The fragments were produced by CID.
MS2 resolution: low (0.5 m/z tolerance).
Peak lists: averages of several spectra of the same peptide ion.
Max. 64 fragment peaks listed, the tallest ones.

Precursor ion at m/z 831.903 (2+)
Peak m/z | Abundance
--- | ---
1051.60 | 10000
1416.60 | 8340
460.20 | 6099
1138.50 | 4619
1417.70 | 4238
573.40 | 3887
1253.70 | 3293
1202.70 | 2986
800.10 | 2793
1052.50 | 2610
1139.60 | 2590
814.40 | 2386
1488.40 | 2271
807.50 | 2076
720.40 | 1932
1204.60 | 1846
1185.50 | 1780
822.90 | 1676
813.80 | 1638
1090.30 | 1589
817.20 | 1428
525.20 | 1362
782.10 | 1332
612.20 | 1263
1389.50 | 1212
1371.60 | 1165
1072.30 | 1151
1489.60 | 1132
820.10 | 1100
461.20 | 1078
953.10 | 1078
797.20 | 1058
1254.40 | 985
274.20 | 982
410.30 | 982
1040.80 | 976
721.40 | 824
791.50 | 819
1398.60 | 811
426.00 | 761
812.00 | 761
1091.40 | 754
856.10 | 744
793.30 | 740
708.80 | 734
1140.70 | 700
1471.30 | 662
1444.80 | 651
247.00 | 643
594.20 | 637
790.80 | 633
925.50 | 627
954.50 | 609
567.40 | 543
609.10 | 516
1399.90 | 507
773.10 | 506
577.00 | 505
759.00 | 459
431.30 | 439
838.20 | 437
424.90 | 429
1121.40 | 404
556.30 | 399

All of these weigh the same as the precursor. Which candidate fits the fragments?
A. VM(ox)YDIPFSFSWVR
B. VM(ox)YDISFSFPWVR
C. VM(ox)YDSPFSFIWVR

C
Compare the matched b and y ions: 12 for A, 13 for B and 20 for C.

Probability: 99%
Labelled peaks:
ion	m/z
y2 +VR	274.20
y3 +W	460.20
y4 +I	573.40
y5 +F	720.40
y6 +S	807.50
y7 +F	954.50
y8 +P	1051.60
y9 +S	1138.50
y10 +D	1253.70
y11 +Y	1416.60
y11++	708.80
b2 +VM(ox)	247.00
b3 +Y	410.30
b4 +D	525.20
b5 +S	612.20
b7 +PF	856.10
b9 +SF	1090.30
b11 +IW	1389.50
y4-NH3	556.30
y9-NH3	1121.40
y11-H2O	1398.60
b5-H2O	594.20
b7-H2O	838.20
b8-H2O	925.50
b9-H2O	1072.30
b10-H2O	1185.50
b11-H2O	1371.60
prec-H2O++	822.90
y3 M+1	461.20
y5 M+1	721.40
y8 M+1	1052.50
b9 M+1	1091.40
y9 M+1	1139.60
y11 M+1	1417.70